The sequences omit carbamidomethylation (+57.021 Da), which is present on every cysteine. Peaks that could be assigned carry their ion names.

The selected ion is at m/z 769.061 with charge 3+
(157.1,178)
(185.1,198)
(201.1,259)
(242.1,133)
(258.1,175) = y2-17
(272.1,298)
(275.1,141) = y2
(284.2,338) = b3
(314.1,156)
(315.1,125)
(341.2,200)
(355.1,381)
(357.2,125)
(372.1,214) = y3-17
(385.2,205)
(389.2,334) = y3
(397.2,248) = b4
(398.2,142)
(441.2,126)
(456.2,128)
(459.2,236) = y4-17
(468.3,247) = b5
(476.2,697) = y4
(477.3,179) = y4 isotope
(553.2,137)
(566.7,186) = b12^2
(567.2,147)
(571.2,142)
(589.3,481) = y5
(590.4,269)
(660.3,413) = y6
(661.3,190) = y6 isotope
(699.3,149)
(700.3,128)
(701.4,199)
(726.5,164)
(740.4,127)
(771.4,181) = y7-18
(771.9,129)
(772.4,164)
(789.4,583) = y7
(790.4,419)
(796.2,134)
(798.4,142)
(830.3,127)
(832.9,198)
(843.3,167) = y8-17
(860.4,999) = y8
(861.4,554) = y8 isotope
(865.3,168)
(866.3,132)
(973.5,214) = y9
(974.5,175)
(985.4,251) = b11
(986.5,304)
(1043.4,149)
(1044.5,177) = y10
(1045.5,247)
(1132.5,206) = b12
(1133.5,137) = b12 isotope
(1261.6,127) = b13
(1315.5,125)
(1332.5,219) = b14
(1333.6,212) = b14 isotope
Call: LGILASGNGSN(+0.98)FEAIAEAISNQK (confidence 55%); alternatively LGILASGN(+0.98)GSNFEAIAEAISNQK (confidence 40%)
These differ only in where the modification sits.
Protein: Phosphoribosylglycinamide formyltransferase (purN, Q10VW9); Organism: Trichodesmium erythraeum

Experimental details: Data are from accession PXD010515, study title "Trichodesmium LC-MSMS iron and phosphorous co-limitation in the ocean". The sample comes from Trichodesmium erythraeum IMS101. Sample details: strain: IMS101. The proteins underwent trypsin digestion. MS instrument: Orbitrap Fusion. Fragment m/z values are accurate only to about 0.5.